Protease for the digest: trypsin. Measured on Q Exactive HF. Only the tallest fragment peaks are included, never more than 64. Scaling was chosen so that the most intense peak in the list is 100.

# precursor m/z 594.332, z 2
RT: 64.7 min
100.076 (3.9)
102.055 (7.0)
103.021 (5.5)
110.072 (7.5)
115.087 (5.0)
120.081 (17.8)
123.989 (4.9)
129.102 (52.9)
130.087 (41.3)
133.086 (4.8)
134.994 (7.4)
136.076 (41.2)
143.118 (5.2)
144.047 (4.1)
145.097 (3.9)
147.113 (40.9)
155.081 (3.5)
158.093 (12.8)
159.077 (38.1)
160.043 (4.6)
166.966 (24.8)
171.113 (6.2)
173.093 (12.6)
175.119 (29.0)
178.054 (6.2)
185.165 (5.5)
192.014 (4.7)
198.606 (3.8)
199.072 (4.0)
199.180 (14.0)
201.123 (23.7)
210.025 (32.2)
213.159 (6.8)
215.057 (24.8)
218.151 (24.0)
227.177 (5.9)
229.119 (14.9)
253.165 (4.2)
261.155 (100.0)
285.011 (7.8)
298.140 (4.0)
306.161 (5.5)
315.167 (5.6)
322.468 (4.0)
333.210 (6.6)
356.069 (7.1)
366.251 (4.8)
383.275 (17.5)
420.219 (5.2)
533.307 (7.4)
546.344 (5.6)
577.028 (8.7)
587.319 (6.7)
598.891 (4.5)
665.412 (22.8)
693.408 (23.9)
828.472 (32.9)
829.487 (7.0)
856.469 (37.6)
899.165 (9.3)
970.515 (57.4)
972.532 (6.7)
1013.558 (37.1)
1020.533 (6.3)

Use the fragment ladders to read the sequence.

For the precursor at m/z 594.332 in charge state 2+, the neutral mass is 1186.649 Da.

We read the b series from the N-terminus, starting from a proton (1.007):
b2 227.177: +226.170 = tentatively L/I + L/I
b3 383.275: +156.098 = R
b4 546.344: +163.069 = Y
b5 693.408: +147.064 = F
b6 856.469: +163.061 = Y
b7 970.515: +114.046 = N
From the last b ion to the whole peptide (MH+, less water): 199.13 = possibly A + K

Result: (226.170 Da)RYFYN(199.13 Da), incomplete where a mass is shown.

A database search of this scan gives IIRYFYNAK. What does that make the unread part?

The gap of 226.170 is II, calculated 226.168.
The gap of 199.13 is AK, calculated 199.132.
The peptide's calculated mass is 1186.650 Da.

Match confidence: 99%
Assigned peaks: immonium F = 120.081, y1-H2O = 129.102, y1-NH3 = 130.087, immonium Y = 136.076, y1 = 147.113, a2 = 199.180, y2-NH3 = 201.123, y2 = 218.151, b2 = 227.177, y3-NH3 = 315.167, b3-NH3 = 366.251, b3 = 383.275, b6-NH3 2+ = 420.219, b4 = 546.344, a5 = 665.412, b5 = 693.408, a6 = 828.472, b6 = 856.469, b7 = 970.515